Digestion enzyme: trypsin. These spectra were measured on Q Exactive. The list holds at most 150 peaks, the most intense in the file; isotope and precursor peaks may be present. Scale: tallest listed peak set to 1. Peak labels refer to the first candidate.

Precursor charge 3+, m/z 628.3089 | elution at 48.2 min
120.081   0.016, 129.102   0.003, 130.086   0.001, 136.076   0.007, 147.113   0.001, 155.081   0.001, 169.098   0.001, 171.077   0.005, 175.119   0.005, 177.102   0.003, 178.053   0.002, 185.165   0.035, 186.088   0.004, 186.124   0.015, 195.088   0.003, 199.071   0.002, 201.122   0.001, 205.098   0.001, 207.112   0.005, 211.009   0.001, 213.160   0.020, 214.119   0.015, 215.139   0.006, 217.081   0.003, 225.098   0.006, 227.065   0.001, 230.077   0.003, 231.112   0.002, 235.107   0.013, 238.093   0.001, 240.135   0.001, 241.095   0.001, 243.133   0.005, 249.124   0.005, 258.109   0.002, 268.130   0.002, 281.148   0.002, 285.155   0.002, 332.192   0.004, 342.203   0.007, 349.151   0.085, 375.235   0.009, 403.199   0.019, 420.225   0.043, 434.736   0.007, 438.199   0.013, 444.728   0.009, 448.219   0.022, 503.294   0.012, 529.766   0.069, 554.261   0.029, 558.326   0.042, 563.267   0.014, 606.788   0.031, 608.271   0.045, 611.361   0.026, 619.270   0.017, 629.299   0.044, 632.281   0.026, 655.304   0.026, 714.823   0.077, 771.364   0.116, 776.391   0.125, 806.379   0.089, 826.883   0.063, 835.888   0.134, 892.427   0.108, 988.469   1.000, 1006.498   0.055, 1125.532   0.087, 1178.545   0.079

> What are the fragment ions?
| m/z | ion |
|---|---|
| 175.119 | y1 |
| 185.165 | a2 |
| 199.071 | internal SE-H2O |
| 201.122 | internal LS |
| 213.160 | b2 |
| 215.139 | internal LE-CO |
| 217.081 | internal SE |
| 225.098 | internal SH |
| 243.133 | internal LE |
| 258.109 | internal EQ |
| 342.203 | b3 |
| 375.235 | y3 |
| 503.294 | y4 |
| 563.267 | y10++ |
| 606.788 | y11++ |
| 714.823 | y13++ |
| 771.364 | y14++ |
| 776.391 | y7 |
| 826.883 | y15-H2O++ |
| 835.888 | y15++ |
| 892.427 | y16++ |
| 988.469 | y9 |
| 1125.532 | y10 |

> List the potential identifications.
{"VLELSESHPDSGEQTVR": "very high"}

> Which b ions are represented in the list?
b2 and b3.

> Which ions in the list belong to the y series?
y1, y3, y4, y7, y9, y10, y11, y13, y14, y15 and y16.

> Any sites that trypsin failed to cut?
Missed cleavages: none.

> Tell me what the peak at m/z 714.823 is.
mz=714.823; ion=y13++; description=the last 13 residues (SESHPDSGEQTVR), charge 2+